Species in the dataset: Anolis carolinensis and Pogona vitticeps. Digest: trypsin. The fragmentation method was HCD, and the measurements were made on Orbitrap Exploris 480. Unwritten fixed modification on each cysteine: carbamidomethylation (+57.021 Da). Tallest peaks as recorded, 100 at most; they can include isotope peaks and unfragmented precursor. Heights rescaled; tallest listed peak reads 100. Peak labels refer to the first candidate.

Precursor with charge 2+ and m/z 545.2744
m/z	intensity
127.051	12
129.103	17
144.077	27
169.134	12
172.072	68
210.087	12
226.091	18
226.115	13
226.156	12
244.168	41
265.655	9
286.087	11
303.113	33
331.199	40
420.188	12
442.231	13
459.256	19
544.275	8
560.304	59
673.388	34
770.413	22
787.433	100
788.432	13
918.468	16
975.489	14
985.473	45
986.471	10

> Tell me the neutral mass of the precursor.
1088.534 Da, where the mass equals 2 times (m/z − 1.00728).

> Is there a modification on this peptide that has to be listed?
The answer is no.

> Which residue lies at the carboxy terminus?
K, that is, lysine.

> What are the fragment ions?
y1-H2O (129.103), a2 (144.077), b2 (172.072), y2-H2O (226.156), y2 (244.168), b3-NH3 (286.087), b3 (303.113), y3 (331.199), y4-NH3 (442.231), y4 (459.256), y5 (560.304), y6 (673.388), y7-NH3 (770.413), y7 (787.433), y7 isotope (788.432), y8 (918.468), y9 (975.489)

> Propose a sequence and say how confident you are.
1. NGMNLTQSPK (prob. 0.99)

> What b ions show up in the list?
b2 and b3.

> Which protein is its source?
Titin (TTN, A0ABM5EUM0, Pogona vitticeps), residues 8156 to 8165.

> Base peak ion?
The annotation at m/z 787.433 is y7, which stands for the last 7 residues (NLTQSPK), charge 1+.